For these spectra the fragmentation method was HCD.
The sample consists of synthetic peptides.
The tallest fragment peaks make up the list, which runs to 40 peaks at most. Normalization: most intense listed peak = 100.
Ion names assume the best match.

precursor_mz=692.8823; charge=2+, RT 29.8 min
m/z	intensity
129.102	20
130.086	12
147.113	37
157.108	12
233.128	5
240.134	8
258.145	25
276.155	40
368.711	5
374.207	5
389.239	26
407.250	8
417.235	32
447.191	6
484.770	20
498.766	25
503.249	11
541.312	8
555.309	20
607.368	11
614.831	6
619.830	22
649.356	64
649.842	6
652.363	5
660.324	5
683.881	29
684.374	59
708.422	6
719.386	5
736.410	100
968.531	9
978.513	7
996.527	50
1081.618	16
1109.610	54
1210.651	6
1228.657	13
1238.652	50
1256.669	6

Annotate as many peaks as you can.
736.410 -> b_6; 649.356 -> y_5; 684.374 -> p-NH3 2+; 1109.610 -> b_9; 1238.652 -> b_10; 996.527 -> b_8; 276.155 -> y_2; 147.113 -> y_1; 417.235 -> b_7 2+; 683.881 -> p-H2O 2+; 389.239 -> y_3; 498.766 -> b_8 2+; 258.145 -> y_2-H2O; 619.830 -> b_10 2+; 129.102 -> y_1-H2O; 555.309 -> b_9 2+; 1081.618 -> a_9; 1228.657 -> y_10; 130.086 -> y_1-NH3; 607.368 -> b_5; 503.249 -> internal LEPY; 968.531 -> a_8; 407.250 -> b_3; 978.513 -> y_8; 614.831 -> y_10 2+; 1210.651 -> y_10-H2O; 719.386 -> b_6-NH3; 374.207 -> internal PYL; 368.711 -> b_6 2+

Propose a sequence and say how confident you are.
1) RHLSLEPYLEK [0.99]

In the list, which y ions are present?
y1, y2, y3, y5, y8 and y10.